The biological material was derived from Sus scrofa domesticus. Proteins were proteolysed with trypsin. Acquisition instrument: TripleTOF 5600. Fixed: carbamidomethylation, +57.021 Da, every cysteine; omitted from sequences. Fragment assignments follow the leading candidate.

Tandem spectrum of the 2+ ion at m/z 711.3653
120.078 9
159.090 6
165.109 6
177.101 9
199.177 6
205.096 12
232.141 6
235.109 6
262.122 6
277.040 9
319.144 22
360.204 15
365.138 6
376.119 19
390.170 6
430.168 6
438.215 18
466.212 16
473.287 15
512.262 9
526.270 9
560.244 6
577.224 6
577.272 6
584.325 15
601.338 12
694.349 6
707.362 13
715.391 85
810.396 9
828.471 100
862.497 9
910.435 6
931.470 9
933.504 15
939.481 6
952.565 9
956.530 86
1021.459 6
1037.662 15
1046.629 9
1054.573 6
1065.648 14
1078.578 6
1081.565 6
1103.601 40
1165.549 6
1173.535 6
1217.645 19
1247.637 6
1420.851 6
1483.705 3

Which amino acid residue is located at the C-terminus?
Arginine, written R.

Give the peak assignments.
F immonium 120.078; a(2) 177.101; b(2) 205.096; y(2) 232.141; int FN 262.122; b(3) 319.144; y(3) 360.204; a(4) 438.215; b(4) 466.212; y(4) 473.287; y(5)-NH3 584.325; y(5) 601.338; b(6) 707.362; y(6) 715.391; y(7) 828.471; y(8) 956.530; y(9) 1103.601; y(10) 1217.645; b(11) 1247.637

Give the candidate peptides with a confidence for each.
{"GFNFQLNQLQGR": "99%"}